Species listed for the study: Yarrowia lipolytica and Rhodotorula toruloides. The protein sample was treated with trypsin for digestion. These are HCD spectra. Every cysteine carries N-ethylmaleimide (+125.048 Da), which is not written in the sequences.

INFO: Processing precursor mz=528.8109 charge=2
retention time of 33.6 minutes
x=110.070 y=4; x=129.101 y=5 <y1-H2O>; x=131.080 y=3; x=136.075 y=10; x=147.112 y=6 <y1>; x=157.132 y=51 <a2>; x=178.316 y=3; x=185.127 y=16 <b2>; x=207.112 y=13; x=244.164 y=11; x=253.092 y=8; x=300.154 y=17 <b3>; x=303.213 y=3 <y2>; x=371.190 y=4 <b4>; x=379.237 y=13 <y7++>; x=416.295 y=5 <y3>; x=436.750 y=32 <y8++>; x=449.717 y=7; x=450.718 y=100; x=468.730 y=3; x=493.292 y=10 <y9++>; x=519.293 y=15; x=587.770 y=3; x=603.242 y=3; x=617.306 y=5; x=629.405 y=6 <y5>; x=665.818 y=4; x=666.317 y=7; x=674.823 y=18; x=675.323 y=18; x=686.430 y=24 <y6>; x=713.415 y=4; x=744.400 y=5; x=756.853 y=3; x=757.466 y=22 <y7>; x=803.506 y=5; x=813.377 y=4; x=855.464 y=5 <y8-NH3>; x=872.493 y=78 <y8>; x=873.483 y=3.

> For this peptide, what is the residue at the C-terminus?
Lysine, i.e. K.

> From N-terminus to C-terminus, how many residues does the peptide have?
A total of 10 residues.

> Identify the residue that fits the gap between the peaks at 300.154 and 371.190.
The interval measures 71.036 and matches alanine (A), residue mass 71.037.

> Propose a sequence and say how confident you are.
AIDAGNVLRK
Certainty: firm, 99%